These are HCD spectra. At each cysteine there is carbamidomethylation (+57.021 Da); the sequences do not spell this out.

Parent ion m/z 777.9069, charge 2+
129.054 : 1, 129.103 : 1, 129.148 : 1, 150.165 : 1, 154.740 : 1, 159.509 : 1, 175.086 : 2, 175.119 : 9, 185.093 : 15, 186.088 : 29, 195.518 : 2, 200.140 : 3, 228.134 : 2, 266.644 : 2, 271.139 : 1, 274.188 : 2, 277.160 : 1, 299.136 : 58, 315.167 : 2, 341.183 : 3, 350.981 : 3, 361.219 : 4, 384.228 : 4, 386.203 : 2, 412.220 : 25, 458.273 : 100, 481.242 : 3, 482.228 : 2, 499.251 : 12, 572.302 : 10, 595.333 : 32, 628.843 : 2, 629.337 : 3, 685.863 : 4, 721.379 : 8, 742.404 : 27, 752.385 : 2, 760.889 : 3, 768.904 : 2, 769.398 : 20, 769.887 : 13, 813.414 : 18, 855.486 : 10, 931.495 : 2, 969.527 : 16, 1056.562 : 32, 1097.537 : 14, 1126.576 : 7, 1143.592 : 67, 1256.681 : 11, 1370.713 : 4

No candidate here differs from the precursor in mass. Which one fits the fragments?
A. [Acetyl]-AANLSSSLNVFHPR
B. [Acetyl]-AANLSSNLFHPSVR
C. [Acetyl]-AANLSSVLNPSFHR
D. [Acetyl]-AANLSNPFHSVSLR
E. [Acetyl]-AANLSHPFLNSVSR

Answer: B

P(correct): 99%
Explained peaks: 458.273 (y4), 1143.592 (y10), 299.136 (b3), 1056.562 (y9), 595.333 (y5), 186.088 (int AN), 742.404 (y6), 412.220 (b4), 769.398 (prec-NH3++), 813.414 (b8), 969.527 (y8), 185.093 (b2), 1097.537 (b10), 499.251 (b5), 1256.681 (y11), 572.302 (y10++), 855.486 (y7), 175.119 (y1), 721.379 (y13++), 1126.576 (y10-NH3), 1370.713 (y12), 384.228 (a4), 361.219 (y3), 685.863 (y12++), 481.242 (b5-H2O), 200.140 (int NL-CO), 628.843 (y11++), 768.904 (prec-H2O++), 482.228 (b5-NH3), 315.167 (int NLS), 274.188 (y2), 386.203 (int ANLS), 228.134 (int NL), 271.139 (a3)